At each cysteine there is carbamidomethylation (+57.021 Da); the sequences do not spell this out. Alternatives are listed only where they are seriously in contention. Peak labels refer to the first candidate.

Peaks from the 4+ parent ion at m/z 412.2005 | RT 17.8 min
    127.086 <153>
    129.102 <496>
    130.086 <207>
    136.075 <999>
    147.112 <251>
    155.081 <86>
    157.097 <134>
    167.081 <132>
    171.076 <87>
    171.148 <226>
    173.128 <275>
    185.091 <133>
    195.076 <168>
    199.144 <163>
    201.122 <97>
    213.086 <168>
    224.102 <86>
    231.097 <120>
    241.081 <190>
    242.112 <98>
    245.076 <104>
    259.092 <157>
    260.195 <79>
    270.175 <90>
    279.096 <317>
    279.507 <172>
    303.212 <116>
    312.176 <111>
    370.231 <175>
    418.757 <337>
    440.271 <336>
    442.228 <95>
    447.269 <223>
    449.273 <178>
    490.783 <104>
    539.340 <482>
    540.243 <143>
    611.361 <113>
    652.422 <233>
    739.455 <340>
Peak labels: 127.086 (internal-GP-28), 129.102 (y1-18), 130.086 (y1-17), 136.075 (imm Y), 147.112 (y1), 155.081 (internal-GP), 157.097 (internal-PS-28), 167.081 (internal-PS-18), 173.128 (internal-SI-28), 185.091 (internal-PS), 201.122 (internal-SI), 224.102 (internal-SGP-18), 231.097 (a2), 241.081 (b2-18), 242.112 (internal-SGP), 245.076 (internal-DE), 259.092 (b2), 270.175 (y4^2), 279.096 (internal-YD), 279.507 (y7^3), 303.212 (y2), 370.231 (y6^2), 418.757 (y7^2), 440.271 (y3), 447.269 (y8^2), 490.783 (y9^2), 539.340 (y4), 652.422 (y5), 739.455 (y6)
Best hit: EEYDESGPSIVHRK (99%)
Modifications: none
Theoretical neutral mass: 1644.7744 Da
Precursor mass error: -0.9 ppm
Share of listed intensity explained: 81%
Residues whose order the peaks leave open: Y3-E5

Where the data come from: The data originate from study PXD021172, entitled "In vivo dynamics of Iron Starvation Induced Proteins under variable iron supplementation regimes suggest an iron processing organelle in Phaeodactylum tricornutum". Source organism: Phaeodactylum tricornutum. The sample: material: cells. Digestion of the proteins employed trypsin. Data acquired on Q Exactive Plus.